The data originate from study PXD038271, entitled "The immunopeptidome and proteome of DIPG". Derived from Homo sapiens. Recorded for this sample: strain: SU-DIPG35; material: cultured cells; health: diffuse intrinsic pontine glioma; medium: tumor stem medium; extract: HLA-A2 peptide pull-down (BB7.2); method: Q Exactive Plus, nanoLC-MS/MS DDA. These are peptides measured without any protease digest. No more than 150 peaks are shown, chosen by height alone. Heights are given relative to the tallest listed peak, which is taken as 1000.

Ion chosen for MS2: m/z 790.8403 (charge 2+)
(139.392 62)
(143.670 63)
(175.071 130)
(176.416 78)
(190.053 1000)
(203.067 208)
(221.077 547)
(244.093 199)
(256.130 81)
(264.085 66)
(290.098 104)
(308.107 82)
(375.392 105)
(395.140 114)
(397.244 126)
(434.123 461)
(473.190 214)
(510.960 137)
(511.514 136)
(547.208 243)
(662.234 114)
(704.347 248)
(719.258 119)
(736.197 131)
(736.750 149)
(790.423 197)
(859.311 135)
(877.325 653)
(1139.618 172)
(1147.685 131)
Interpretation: [Acetyl]-M[Oxidation]EDLDQSPLVSSSD
Match confidence: 0.99
Formula: C63H101N15O30S
Monoisotopic mass: 1579.6559 Da
Mass error: +6.4 ppm
Intensity explained: 74%
Protein match: Reticulon-4 (RTN4, Q9NQC3)
Protein positions: 1-14
Precursor neutral mass: 1579.666 Da
Residues the ladder does not order: E2-D3, Q6-S7, P8-V10, S13-D14
Fragment matches:
b1 190.053
b7 877.325
y2 221.077
b3 434.123
y7 704.347
b4 547.208
EDLD internal 473.190
y2-H2O 203.067
DQ internal 244.093
b7-H2O 859.311
SS internal 175.071
SPLV internal 397.244
b5 662.234
y4 395.140
y3-H2O 290.098
y3 308.107